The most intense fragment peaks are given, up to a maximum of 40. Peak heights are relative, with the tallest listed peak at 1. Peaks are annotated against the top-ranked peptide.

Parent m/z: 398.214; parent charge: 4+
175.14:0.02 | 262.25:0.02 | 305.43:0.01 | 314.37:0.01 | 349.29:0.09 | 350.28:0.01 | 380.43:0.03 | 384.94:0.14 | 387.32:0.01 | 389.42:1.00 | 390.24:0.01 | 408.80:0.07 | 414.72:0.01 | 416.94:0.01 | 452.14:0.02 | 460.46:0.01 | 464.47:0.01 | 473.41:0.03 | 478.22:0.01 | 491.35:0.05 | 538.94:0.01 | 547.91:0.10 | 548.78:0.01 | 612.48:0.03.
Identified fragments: y3 349.29 | y3 13C 350.28 | y8++ 473.41 | b8-H2O++ 491.35 | b9-H2O++ 547.91 | b10-H2O++ 612.48
Assignment: EKEEELKILESSR, 99%
Modifications: none; Matched intensity: 18%; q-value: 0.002; Observed mass: 1588.827 Da; Order not fixed by the main ion series: E1-E5, L6-E10, S11-R13

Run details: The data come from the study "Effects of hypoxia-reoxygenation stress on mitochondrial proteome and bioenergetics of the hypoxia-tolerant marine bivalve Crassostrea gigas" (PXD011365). The sample was sourced from Magallana gigas. The study asks how hypoxia-reoxygenation stress changes mitochondrial function and the mitochondrial proteome and phosphoproteome of the hypoxia-tolerant Pacific oyster. Gill mitochondria from oysters exposed to normoxia (control), 24 h hypoxia, or hypoxia followed by 1 h reoxygenation were analysed. Total mitochondrial proteome (n=3 per condition) and phosphoprotein-enriched fractions (n=5 per condition) were measured. Experimental condition: material: gill mitochondria; extract: phosphoprotein-enriched mitochondrial proteins. Protein cleavage by trypsin. Acquired with CID fragmentation. Fragment masses are of low resolution, good to about 0.5 m/z.